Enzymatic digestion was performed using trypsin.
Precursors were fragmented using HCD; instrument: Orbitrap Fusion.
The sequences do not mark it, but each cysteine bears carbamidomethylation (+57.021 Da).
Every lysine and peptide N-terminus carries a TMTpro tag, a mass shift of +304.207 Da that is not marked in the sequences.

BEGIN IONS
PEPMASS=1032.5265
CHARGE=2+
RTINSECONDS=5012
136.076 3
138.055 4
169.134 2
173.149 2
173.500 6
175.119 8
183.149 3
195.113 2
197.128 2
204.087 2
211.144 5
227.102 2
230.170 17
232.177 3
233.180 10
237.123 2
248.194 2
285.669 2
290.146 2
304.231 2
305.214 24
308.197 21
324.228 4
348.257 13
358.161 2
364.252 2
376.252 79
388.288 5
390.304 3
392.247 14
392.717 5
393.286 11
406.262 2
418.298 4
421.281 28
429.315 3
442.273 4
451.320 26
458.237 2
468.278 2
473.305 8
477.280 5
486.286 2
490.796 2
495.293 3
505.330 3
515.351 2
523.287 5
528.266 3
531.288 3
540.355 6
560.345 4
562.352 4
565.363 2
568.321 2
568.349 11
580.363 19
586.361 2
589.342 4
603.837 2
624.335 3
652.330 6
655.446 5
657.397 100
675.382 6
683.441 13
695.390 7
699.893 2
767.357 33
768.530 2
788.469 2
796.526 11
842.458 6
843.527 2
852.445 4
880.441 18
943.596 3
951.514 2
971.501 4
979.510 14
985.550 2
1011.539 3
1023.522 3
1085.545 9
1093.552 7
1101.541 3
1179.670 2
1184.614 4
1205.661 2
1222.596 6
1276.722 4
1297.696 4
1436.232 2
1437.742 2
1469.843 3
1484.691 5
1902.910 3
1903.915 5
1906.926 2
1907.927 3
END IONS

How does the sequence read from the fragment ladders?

The uncharged mass of the precursor at m/z 1032.5265 (2+) is 2063.038 Da.

We read the y series from the C-terminus, starting from water plus a proton (19.018):
y1 451.320: +432.302 = K(+304.21)
y2 580.363: +129.043 = E
y3 695.390: +115.027 = D
y4 842.458: +147.068 = F
y5 971.501: +129.043 = E
y6 1085.545: +114.044 = N
y7 1184.614: +99.069 = V
y8 1297.696: +113.082 = L/I
Whole peptide (MH+) minus the last y ion: 766.35 = a gap, left open

For the b series, read from the N-terminus and start from a proton (1.007):
b1 392.247: +391.240 = S with the terminal +304.21
b2 523.287: +131.040 = M
b3 652.330: +129.043 = E
b4 767.357: +115.027 = D
b5 880.441: +113.084 = L/I
b6 979.510: +99.069 = V
b7 1093.552: +114.042 = N
b8 1222.596: +129.044 = E
b10 1484.691: +262.095 = possibly D + F, or M + M
From the final b ion to the full peptide (MH+, water subtracted): 561.34 = possibly E + K(+304.21)

The match is the peptide SMEDLVNEFDEK. Its calculated mass is 2063.038 Da. Telling L from I takes more than these masses.

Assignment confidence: 0.99
Fragment annotation: 451.32 is y1 +K; 580.36 is y2 +E; 695.39 is y3 +D; 842.46 is y4 +F; 971.50 is y5 +E; 1085.55 is y6 +N; 1184.61 is y7 +V; 1297.70 is y8 +L; 392.25 is b1 +S; 523.29 is b2 +M; 652.33 is b3 +E; 767.36 is b4 +D; 880.44 is b5 +L; 979.51 is b6 +V; 1093.55 is b7 +N; 1222.60 is b8 +E; 1484.69 is b10 +FD; 562.35 is y2-H2O; 364.25 is a1; 495.29 is a2; 624.34 is a3; 852.45 is a5; 951.51 is a6; 1023.52 is precursor-H2O^2; 358.16 is internal-EDL; 305.21 is tag ion